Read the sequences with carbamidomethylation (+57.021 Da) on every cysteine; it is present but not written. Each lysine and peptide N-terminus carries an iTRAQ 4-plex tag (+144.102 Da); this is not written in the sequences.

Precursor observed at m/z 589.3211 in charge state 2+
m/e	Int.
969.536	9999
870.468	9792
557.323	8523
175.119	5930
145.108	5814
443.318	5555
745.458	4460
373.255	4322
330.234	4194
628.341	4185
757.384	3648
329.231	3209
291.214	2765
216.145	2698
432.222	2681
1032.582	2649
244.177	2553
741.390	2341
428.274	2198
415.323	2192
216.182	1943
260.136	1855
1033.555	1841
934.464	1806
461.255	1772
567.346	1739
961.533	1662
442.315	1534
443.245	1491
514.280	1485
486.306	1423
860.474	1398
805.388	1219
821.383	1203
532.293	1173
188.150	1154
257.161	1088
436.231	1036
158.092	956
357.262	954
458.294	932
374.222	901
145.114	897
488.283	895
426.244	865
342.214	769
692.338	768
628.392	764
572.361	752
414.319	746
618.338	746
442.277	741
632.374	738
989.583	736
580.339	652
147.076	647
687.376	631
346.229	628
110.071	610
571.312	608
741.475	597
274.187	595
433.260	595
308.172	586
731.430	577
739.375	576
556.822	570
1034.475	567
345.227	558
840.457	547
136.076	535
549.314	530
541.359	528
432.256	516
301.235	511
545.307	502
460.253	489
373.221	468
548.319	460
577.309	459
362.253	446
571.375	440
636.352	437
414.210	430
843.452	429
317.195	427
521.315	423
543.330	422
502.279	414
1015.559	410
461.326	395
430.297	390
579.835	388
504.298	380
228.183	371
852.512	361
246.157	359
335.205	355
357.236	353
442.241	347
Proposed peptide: VLEGM(+15.99)DVVR
Confidence: high
Alternative assignments: none
Molecular formula: C47[13C]3H88N13[15N]O16S
Error: -1.5 ppm
Matched intensity: 40%
Protein match: Peptidyl-prolyl cis-trans isomerase B (Ppib, P24369)
Protein positions: 172-180
Species: Mus musculus
Neutral mass: 1176.628 Da
Fragment matches: {"whole tag": 145.108, "y1-NH3+": 158.092, "y1+": 175.119, "a1+": 216.182, "b1+": 244.177, "y2-NH3+": 257.161, "y2+": 274.187, "b2+": 357.262, "y3+": 373.255, "b3+": 486.306, "y4+": 488.283, "b4+": 543.330, "precursor-CH4SO++": 557.323, "y6-CH4SO+": 628.341, "y6+": 692.338, "b6-CH4SO+": 741.390, "y7-CH4SO+": 757.384, "b6+": 805.388, "y7+": 821.383, "b7-CH4SO+": 840.457, "y8-CH4SO+": 870.468, "y8+": 934.464}

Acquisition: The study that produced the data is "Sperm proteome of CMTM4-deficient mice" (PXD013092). Sampled organism(s): Mus musculus. Protein cleavage by trypsin. The mass spectrometer was Q Exactive.